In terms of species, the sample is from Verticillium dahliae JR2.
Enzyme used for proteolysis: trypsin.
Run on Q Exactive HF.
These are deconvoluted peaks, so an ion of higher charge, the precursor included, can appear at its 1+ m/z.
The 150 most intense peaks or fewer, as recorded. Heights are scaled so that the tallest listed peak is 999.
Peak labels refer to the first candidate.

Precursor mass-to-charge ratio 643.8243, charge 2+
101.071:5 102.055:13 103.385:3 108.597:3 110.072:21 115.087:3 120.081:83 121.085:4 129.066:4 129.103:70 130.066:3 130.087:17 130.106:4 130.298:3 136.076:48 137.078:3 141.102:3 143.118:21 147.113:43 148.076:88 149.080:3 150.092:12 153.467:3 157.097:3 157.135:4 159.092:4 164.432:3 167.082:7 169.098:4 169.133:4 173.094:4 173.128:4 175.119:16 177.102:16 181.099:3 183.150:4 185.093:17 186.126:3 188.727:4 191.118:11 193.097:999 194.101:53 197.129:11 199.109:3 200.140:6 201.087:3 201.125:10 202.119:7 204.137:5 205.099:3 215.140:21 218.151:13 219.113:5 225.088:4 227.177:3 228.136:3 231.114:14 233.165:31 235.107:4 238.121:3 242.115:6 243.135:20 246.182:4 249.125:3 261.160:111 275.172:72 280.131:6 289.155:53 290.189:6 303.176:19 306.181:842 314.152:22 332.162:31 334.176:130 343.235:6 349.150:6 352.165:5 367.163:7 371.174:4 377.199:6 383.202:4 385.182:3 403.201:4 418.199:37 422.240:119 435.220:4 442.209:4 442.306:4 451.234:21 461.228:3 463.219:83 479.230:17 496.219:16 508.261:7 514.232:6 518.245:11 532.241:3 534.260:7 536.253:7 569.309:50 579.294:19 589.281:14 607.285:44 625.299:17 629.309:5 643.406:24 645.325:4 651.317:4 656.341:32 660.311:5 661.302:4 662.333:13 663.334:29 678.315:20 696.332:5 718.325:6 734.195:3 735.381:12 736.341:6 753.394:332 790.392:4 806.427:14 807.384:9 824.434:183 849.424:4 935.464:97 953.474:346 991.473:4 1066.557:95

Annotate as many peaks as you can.
internal GA-CO	101.071
imm E	102.055
imm F	120.081
imm F iso1	121.085
internal GA	129.066
y(1)-H2O	129.103
y(1)-NH3	130.087
y(1)-H2O iso1	130.106
imm Y	136.076
imm Y iso1	137.078
internal AP-CO	141.102
y(1)	147.113
internal PS-CO	157.097
internal PS-H2O	167.082
internal AP	169.098
internal EA-CO	173.094
internal FG-CO	177.102
internal PS	185.093
a(1)	193.097
a(1) iso1	194.101
y(2)-H2O	200.140
internal EA	201.087
y(2)-NH3	201.125
internal FG	205.099
internal LE-CO	215.140
y(2)	218.151
internal SF	235.107
internal LE	243.135
y(3)	275.172
a(2)	306.181
internal PSF-H2O	314.152
internal PSF	332.162
b(2)	334.176
internal FFG	352.165
y(7) 2+	377.199
internal APSF	403.201
y(4)	422.240
a(3)	435.220
b(3)	463.219
internal PSFF	479.230
b(4)	534.260
internal PSFFG	536.253
y(5)	569.309
internal PSFFGA	607.285
y(6)	656.341
y(7)-H2O	735.381
y(7)	753.394
y(8)-H2O	806.427
y(8)	824.434
y(9)-H2O	935.464
y(9)	953.474
y(10)	1066.557

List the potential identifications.
#1 [Carbamidomethyl]-YLEAPSFFGAK - 85%

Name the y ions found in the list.
y1, y2, y3, y4, y5, y6, y7, y8, y9 and y10.

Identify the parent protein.
Pyruvate decarboxylase (VDGE_00903, A0A444S9I2), residues 516 to 526; the same sequence is also encoded elsewhere (other genes: 1).